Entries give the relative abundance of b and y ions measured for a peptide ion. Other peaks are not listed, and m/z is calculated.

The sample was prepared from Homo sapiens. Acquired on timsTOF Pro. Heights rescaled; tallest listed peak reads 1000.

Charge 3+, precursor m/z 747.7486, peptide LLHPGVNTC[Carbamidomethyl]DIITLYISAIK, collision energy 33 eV
260.197[298] <y(2)>
364.234[688] <b(3)>
366.214[434] <b(7)^2>
404.252[382] <y(7)^2>
416.737[390] <b(8)^2>
418.266[575] <y(4)>
454.776[333] <y(8)^2>
496.753[254] <b(9)^2>
511.318[303] <y(9)^2>
518.309[232] <b(5)>
531.350[803] <y(5)>
554.266[776] <b(10)^2>
567.860[290] <y(10)^2>
610.808[460] <b(11)^2>
617.377[254] <b(6)>
667.350[364] <b(12)^2>
694.413[1000] <y(6)>
705.389[246] <y(12)^2>
717.874[259] <b(13)^2>
731.420[417] <b(7)>
807.497[627] <y(7)>
832.468[312] <b(8)>
908.545[864] <y(8)>
912.490[206] <b(16)^2>
939.506[154] <y(17)^2>
1021.629[294] <y(9)>
1107.525[241] <b(10)>
1134.713[105] <y(10)>
1220.609[228] <b(11)>
1249.740[202] <y(11)>
1333.693[101] <b(12)>
1434.741[167] <b(13)>

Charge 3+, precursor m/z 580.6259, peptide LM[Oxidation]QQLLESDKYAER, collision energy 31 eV
261.127[130] <b(2)>
304.162[135] <y(2)>
333.682[295] <y(5)^2>
375.199[1000] <y(3)>
389.185[938] <b(3)>
434.712[601] <y(7)^2>
499.233[321] <y(8)^2>
517.244[560] <b(4)>
538.262[855] <y(4)>
555.775[301] <y(9)^2>
612.317[580] <y(10)^2>
630.328[394] <b(5)>
666.357[730] <y(5)>
676.346[647] <y(11)^2>
740.376[850] <y(12)^2>
743.412[78] <b(6)>
781.384[244] <y(6)>
783.379[285] <b(13)^2>
813.893[518] <y(13)^2>
868.416[502] <y(7)>
997.458[492] <y(8)>
1110.543[383] <y(9)>
1223.627[275] <y(10)>

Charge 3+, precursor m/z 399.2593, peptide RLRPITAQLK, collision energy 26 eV
260.197[337] <y(2)>
270.192[255] <b(2)>
318.719[485] <b(5)^2>
369.243[623] <b(6)^2>
388.255[495] <y(3)>
404.761[413] <b(7)^2>
426.294[260] <b(3)>
459.293[235] <y(4)>
468.791[1000] <b(8)^2>
523.346[240] <b(4)>
525.333[240] <b(9)^2>
560.340[679] <y(5)>
636.430[224] <b(5)>
673.424[128] <y(6)>
737.478[271] <b(6)>
770.477[235] <y(7)>
808.515[143] <b(7)>
936.574[179] <b(8)>

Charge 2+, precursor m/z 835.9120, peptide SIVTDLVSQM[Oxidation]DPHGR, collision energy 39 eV
300.192[584] <b(3)>
401.239[449] <b(4)>
466.252[1000] <y(4)>
516.266[865] <b(5)>
581.279[921] <y(5)>
629.350[259] <b(6)>
728.314[506] <y(6)>
728.419[1000] <b(7)>
856.373[663] <y(7)>
943.405[820] <y(8)>
943.509[124] <b(9)>
1042.474[719] <y(9)>
1155.557[787] <y(10)>
1270.584[382] <y(11)>
1371.632[551] <y(12)>

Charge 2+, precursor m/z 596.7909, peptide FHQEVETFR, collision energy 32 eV
285.135[1000] <b(2)>
413.193[332] <b(3)>
423.235[372] <y(3)>
542.236[224] <b(4)>
552.278[381] <y(4)>
641.304[108] <b(5)>
651.346[695] <y(5)>
780.389[498] <y(6)>
871.394[229] <b(7)>
908.447[619] <y(7)>
1018.463[139] <b(8)>
1045.506[135] <y(8)>